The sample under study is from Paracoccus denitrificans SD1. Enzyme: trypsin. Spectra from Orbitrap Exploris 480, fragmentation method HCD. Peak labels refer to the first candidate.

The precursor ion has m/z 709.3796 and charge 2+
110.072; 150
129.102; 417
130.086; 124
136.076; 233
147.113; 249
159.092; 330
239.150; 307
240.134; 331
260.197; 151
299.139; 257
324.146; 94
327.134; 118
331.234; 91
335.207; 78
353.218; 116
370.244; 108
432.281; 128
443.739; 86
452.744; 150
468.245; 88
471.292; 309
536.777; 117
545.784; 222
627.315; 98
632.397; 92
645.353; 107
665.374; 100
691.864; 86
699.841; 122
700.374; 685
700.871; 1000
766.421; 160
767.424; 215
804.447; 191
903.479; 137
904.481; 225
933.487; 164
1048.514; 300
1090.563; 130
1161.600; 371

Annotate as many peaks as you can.
- 147.113: y1
- 260.197: y2
- 331.234: y3
- 432.281: y4
- 632.397: y6
- 804.447: y8
- 933.487: y9
- 1048.514: y10
- 1161.600: y11
- 645.353: y12++
- 370.244: b3
- 129.102: y1-H2O
- 130.086: y1-NH3
- 239.150: b2-H2O
- 240.134: b2-NH3
- 353.218: b3-NH3
- 468.245: b4-NH3
- 627.315: b12-H2O++
- 700.374: precursor-H2O++
- 700.871: precursor-NH3++

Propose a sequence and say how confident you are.
QKLDEGDTVTALK, probability 99%
Further peaks fit a co-eluting peptide: YYWHTGHPGGIK, charge 2, m/z 708.34; its peaks: b2 327.134, y5 471.292, y7 665.374, y8 766.421, y9 903.479